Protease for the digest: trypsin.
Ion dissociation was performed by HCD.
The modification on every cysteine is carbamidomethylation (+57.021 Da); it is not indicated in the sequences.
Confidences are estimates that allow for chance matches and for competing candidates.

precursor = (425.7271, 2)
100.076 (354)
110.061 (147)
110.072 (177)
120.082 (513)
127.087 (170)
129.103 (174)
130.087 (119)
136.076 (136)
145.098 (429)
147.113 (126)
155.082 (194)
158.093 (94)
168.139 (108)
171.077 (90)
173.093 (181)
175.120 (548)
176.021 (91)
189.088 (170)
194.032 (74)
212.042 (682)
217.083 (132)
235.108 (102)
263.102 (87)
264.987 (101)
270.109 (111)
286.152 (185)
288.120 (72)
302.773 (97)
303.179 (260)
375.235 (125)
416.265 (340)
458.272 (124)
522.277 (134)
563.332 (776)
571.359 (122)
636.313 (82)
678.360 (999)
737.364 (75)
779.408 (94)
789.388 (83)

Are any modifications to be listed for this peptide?
No, nothing to report.

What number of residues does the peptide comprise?
Residue count: 7.

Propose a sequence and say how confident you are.
ATDFIQR 0.99

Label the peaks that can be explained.
175.12 is y1 | 303.18 is y2 | 416.27 is y3 | 563.33 is y4 | 678.36 is y5 | 779.41 is y6 | 173.09 is b2 | 288.12 is b3 | 158.09 is y1-NH3 | 286.15 is y2-NH3 | 155.08 is b2-H2O | 270.11 is b3-H2O | 145.10 is a2 | 189.09 is int. TD-CO | 217.08 is int. TD | 235.11 is int. DF-CO | 263.10 is int. DF | 120.08 is immonium F